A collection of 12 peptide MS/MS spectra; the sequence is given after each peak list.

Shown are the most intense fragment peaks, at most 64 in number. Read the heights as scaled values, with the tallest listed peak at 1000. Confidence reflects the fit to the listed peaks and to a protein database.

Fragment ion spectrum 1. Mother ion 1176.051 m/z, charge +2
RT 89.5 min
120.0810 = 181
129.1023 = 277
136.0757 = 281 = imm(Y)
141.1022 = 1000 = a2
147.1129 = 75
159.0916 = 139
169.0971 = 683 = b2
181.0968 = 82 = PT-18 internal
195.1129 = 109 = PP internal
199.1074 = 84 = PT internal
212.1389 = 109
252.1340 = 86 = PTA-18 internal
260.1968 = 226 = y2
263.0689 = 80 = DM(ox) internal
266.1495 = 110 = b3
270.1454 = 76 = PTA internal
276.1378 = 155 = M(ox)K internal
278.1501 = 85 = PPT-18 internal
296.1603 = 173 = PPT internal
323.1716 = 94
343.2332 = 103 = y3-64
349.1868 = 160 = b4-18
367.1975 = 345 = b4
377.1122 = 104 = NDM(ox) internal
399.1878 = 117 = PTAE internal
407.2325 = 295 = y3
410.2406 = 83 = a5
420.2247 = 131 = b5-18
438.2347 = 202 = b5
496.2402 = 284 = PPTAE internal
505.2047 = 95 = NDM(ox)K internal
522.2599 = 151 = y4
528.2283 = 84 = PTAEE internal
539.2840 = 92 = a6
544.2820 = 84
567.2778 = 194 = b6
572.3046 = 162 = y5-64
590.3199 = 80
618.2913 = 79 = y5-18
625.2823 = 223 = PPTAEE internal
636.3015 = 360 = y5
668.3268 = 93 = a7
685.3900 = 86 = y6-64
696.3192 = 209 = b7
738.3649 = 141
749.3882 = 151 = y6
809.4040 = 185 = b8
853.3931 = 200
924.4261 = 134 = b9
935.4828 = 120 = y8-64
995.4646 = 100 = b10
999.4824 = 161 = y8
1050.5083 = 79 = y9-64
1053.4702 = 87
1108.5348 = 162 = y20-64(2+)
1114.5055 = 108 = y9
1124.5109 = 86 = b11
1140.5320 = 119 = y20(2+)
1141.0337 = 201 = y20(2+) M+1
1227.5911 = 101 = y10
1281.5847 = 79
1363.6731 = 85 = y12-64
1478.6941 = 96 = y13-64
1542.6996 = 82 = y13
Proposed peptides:
1. APPTAEELDAELDSYINDM(ox)KI 0.99
Modifications: oxidation on M19 | Calculated mass: 2350.0886 Da | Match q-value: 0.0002

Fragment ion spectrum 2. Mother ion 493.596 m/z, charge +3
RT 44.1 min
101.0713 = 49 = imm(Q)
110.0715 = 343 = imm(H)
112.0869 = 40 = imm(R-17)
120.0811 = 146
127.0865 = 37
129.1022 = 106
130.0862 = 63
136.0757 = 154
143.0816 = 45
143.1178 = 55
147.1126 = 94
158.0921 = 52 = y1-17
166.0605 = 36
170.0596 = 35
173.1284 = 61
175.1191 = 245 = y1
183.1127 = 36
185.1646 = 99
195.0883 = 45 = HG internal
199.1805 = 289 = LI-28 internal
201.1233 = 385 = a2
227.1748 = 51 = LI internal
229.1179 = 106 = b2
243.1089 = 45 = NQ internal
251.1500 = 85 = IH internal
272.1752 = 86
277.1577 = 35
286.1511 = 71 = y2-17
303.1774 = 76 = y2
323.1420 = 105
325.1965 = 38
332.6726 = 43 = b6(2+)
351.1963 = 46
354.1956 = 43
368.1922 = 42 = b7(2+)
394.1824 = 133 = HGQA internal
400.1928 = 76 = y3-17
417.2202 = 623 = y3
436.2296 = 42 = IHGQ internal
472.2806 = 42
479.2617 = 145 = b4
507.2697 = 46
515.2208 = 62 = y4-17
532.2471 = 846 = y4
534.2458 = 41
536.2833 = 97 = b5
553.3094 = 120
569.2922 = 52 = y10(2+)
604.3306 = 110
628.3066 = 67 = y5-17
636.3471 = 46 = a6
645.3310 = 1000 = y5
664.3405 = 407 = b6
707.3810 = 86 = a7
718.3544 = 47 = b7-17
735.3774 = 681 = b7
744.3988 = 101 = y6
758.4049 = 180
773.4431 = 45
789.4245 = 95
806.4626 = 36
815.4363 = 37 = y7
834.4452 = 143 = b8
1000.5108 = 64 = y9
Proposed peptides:
1. DLIHGQAVIDNQR 0.99
Modifications: none | Calculated mass: 1477.7637 Da | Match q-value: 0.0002

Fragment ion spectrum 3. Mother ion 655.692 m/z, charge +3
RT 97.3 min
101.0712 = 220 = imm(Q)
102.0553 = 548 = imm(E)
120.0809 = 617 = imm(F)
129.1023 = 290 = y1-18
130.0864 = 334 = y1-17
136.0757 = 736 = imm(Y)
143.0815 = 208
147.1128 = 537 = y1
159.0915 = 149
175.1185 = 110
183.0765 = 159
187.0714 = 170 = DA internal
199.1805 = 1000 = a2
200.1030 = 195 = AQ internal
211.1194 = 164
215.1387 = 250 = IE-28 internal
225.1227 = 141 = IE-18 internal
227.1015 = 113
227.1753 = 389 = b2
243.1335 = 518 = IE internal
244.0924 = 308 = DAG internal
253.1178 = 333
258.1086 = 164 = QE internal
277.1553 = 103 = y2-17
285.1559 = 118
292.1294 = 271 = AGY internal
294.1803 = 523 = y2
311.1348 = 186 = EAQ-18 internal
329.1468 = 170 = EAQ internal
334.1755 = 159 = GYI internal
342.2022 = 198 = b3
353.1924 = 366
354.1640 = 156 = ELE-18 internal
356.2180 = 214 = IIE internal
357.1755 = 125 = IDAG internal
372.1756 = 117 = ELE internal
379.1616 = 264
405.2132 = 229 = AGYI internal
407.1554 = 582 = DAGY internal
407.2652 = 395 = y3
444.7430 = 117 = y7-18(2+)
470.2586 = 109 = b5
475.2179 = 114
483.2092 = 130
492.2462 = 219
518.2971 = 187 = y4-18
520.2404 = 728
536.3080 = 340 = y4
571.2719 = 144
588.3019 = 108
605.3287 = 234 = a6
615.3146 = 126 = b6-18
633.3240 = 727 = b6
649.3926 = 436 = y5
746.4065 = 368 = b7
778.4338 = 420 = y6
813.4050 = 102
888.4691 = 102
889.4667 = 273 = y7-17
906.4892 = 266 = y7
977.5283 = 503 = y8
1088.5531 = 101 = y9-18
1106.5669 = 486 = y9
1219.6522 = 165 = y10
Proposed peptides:
1. LIDAGYIIEAQELELFK 0.99
Modifications: none | Calculated mass: 1964.0506 Da | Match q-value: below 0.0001

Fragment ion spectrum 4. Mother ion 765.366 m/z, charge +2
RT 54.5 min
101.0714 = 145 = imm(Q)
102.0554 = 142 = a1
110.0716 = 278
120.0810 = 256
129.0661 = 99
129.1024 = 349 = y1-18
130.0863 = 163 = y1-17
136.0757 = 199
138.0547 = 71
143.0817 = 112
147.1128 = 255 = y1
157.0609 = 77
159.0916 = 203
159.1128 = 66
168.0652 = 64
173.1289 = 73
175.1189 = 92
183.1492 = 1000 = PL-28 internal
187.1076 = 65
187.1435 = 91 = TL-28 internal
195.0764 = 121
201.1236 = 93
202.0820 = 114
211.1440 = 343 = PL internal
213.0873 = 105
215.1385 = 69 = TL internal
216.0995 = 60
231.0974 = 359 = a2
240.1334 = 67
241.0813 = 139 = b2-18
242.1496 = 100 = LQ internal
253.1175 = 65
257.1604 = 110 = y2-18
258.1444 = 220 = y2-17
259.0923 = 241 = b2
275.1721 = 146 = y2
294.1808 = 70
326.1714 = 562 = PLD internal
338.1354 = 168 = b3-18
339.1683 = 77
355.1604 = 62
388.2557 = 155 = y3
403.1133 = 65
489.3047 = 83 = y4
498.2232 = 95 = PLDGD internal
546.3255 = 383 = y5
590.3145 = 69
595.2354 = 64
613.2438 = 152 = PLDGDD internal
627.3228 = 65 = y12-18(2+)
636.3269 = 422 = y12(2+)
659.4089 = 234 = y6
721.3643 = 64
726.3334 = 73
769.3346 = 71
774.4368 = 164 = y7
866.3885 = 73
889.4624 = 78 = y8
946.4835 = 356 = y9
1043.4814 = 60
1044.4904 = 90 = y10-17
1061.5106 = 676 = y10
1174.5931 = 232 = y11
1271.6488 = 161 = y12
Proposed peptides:
1. EEPLDGDDIGTLQK 0.90
Modifications: none | Calculated mass: 1528.7257 Da | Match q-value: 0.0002

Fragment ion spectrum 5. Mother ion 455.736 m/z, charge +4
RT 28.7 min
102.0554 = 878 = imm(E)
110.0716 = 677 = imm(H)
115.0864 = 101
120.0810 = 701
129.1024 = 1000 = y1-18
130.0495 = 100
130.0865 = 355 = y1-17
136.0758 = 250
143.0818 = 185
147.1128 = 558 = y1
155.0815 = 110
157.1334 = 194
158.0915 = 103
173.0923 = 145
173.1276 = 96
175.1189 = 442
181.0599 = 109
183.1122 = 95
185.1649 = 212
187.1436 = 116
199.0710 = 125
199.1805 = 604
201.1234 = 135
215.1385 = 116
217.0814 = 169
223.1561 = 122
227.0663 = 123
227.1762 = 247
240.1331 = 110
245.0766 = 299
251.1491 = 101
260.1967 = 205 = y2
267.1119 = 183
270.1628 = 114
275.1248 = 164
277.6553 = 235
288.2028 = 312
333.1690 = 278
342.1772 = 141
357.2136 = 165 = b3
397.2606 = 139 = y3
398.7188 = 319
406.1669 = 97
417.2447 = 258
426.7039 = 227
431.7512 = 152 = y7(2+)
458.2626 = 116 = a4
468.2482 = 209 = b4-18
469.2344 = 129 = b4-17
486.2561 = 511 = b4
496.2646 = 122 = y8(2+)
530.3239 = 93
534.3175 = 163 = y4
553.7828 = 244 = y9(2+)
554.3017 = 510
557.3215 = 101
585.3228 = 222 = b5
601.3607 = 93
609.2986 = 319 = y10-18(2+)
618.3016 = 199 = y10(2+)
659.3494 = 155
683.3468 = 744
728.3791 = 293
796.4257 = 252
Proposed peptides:
1. KLDEVEDEAEKHHIK 0.99
Modifications: none | Calculated mass: 1818.9112 Da | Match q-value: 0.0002

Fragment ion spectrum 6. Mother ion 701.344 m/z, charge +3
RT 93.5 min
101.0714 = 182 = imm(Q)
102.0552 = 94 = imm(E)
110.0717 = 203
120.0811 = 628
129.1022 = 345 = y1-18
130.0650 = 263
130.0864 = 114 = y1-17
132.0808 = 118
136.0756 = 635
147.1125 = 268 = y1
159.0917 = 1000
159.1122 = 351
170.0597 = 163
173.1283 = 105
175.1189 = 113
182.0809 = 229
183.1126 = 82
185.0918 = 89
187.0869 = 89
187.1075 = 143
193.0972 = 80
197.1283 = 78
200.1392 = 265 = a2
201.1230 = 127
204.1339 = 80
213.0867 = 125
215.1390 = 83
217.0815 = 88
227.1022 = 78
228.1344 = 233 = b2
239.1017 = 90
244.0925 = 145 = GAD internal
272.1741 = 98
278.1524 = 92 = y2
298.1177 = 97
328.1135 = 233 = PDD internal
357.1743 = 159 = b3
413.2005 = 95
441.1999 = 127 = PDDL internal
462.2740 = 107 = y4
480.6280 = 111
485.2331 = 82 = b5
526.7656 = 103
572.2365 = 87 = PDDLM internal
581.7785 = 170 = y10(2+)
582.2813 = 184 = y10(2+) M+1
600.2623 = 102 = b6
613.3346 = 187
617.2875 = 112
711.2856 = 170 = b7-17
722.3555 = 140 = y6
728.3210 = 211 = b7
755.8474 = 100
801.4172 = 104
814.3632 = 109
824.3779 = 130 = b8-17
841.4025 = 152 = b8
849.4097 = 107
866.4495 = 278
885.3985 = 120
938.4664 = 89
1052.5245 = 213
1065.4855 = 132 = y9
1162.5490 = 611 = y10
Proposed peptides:
1. NLEGADQLVPDDLMELAMK 0.99
Modifications: none | Calculated mass: 2101.0071 Da | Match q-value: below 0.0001

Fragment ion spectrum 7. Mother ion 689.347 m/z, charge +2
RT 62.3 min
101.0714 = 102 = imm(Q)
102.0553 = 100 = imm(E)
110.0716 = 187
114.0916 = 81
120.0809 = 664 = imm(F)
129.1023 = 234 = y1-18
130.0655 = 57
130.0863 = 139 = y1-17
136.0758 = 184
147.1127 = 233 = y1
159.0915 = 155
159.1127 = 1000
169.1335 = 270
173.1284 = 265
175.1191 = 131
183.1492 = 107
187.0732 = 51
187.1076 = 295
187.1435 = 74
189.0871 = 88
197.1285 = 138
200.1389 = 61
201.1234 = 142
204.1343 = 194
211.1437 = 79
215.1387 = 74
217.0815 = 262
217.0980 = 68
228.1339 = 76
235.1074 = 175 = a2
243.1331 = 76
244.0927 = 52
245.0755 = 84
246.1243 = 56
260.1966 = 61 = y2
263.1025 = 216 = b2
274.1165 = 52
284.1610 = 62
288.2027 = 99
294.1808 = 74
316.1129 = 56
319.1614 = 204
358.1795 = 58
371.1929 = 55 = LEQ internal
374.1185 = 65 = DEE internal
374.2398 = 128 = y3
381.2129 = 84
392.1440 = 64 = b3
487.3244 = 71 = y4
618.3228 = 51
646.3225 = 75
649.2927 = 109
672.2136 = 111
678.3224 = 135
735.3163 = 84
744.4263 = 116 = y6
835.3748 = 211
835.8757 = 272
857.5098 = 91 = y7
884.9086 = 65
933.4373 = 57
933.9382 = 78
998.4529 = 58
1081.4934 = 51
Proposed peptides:
1. FDEELEQINLK 0.99
Modifications: none | Calculated mass: 1376.6824 Da | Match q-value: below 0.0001

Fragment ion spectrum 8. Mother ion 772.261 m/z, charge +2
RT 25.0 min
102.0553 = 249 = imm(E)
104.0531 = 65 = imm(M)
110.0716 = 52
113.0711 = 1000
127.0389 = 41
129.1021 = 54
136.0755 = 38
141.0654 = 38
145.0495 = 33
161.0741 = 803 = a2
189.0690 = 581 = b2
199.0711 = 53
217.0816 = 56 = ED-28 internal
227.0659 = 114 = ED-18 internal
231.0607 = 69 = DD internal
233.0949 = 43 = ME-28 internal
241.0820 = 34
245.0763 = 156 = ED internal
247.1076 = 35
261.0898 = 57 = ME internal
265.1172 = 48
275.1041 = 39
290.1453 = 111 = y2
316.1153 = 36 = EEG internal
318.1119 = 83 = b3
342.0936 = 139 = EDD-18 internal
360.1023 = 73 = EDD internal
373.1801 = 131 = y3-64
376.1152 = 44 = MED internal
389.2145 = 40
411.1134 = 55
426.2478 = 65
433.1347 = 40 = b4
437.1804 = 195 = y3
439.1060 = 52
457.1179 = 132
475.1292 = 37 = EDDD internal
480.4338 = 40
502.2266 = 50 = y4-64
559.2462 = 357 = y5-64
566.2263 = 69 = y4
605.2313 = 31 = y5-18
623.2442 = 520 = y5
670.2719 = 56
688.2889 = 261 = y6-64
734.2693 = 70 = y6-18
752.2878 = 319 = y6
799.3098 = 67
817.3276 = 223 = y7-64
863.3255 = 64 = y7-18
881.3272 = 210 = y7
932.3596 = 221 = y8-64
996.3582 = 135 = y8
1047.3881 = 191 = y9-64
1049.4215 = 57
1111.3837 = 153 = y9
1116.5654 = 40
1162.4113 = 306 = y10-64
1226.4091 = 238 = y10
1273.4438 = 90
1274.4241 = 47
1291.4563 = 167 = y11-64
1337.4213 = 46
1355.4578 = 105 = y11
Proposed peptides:
1. GMEDDDEEGEM(ox)RD 0.99
Modifications: oxidation on M11 | Calculated mass: 1542.5086 Da | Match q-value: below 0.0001

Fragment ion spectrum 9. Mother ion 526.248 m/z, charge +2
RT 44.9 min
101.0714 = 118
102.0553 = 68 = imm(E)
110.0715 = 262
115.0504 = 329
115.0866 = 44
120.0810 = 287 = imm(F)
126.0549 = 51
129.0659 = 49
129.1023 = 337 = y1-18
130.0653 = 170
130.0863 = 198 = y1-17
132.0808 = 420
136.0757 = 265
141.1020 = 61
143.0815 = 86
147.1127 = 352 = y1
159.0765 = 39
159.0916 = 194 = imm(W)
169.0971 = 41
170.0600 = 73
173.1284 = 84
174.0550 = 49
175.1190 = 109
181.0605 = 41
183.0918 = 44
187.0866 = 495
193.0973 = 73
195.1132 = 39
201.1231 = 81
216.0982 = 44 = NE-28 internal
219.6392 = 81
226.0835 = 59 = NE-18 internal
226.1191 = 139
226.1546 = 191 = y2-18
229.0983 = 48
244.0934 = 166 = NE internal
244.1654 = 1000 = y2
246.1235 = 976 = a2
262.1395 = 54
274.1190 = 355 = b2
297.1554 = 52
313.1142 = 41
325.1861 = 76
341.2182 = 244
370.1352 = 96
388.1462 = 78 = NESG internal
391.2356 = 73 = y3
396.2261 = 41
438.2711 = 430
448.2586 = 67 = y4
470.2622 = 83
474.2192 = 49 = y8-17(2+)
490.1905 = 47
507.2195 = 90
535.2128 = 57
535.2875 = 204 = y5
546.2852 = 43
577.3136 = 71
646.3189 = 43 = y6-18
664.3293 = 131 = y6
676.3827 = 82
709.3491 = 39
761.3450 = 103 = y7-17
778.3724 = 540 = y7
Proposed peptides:
1. SWNESGFPK 0.99
Modifications: none | Calculated mass: 1050.4771 Da | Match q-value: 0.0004

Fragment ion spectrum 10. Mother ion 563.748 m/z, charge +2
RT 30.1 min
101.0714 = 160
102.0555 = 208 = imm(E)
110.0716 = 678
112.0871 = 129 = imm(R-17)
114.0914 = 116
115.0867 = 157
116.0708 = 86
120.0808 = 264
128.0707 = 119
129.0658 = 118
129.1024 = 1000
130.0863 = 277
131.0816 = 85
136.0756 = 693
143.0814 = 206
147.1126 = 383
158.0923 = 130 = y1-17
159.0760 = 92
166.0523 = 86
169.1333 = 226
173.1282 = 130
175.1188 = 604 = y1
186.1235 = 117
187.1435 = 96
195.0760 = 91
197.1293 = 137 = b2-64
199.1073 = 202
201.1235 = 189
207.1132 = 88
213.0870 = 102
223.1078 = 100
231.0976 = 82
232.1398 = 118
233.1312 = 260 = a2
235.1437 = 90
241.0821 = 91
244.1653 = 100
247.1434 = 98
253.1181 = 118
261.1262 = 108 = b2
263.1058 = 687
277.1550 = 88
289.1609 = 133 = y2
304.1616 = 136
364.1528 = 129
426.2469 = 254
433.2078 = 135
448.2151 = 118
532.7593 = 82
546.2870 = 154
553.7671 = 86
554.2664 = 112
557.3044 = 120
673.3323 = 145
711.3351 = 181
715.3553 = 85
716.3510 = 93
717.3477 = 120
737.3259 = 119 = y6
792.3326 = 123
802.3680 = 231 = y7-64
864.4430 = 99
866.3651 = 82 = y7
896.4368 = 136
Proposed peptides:
1. M(ox)LEM(ox)TAENR 0.90
Modifications: oxidation on M1 and oxidation on M4 | Calculated mass: 1125.4794 Da | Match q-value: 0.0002

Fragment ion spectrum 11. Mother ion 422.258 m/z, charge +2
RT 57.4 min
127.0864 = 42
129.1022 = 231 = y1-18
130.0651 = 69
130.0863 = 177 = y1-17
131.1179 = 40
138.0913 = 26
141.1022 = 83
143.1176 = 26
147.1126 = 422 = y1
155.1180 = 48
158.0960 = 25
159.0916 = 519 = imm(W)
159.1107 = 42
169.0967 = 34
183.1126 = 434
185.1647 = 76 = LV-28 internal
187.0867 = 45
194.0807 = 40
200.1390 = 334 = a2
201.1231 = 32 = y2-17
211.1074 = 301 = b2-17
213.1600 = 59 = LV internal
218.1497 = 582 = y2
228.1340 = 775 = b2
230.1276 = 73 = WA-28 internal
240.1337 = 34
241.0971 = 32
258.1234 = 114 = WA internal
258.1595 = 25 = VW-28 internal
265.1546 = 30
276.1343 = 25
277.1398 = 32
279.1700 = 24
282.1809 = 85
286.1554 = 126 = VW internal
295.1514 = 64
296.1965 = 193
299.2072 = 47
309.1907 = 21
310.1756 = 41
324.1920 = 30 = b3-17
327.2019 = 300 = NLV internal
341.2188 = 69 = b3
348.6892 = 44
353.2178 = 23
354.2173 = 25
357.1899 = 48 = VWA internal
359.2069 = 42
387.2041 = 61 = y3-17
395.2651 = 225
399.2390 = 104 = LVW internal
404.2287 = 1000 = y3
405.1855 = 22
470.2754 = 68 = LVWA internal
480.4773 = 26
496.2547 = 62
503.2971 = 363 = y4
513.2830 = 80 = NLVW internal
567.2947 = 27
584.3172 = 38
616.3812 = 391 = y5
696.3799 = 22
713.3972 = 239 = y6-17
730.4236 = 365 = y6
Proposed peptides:
1. LNLVWAK 0.99
Modifications: none | Calculated mass: 842.5014 Da | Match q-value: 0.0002

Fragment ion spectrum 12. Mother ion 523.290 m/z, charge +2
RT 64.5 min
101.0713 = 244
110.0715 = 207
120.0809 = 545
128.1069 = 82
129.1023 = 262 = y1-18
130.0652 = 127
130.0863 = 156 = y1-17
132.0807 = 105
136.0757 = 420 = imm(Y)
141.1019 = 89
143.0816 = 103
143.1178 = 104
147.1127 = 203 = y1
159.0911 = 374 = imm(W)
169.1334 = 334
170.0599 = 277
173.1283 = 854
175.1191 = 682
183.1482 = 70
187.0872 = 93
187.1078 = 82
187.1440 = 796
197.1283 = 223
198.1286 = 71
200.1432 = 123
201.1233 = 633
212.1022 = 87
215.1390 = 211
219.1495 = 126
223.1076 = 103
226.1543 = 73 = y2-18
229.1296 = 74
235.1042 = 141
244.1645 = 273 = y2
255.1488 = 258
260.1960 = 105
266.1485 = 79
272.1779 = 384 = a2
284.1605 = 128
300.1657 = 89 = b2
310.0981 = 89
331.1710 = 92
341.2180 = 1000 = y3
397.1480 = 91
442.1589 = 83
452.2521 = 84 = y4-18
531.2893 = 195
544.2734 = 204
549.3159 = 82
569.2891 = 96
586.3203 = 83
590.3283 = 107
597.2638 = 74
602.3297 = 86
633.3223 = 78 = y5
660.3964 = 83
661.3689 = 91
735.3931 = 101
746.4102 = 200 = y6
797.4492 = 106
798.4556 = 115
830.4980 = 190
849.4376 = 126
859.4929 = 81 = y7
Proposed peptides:
1. WLLYEPPK 0.99
Modifications: none | Calculated mass: 1044.5644 Da | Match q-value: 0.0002

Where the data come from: Taxon: Drosophila melanogaster. For digestion, trypsin was used. Spectra from Q Exactive, fragmentation method HCD.